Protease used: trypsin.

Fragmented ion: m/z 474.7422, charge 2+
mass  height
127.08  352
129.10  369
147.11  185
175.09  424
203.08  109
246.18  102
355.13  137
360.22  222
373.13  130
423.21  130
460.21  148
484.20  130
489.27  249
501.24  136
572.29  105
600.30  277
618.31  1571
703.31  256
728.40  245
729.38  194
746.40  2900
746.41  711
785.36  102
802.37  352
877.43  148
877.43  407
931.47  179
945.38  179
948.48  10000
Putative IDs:
#1 AMKEENVK: 0.99
Formula: C39H69N11O14S; Monoisotopic mass: 947.4746 Da; Precursor error: -5.0 ppm; Intensity explained: 91%; Bonds covered: 7 of 7; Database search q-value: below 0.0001
Fragment matches: prec at 948.48 | y6 at 746.40 | y5 at 618.31 | a2 at 175.09 | y7 at 877.43 | y1-H2O at 129.10 | b7 at 802.37 | y5-H2O at 600.30 | b6 at 703.31 | y4 at 489.27 | y6-H2O at 728.40 | y3 at 360.22 | y6-NH3 at 729.38 | y1 at 147.11 | b4 at 460.21 | EEN-H2O internal at 355.13 | KEEN internal at 501.24 | EEN internal at 373.13 | b2 at 203.08 | y2 at 246.18 | b7-NH3 at 785.36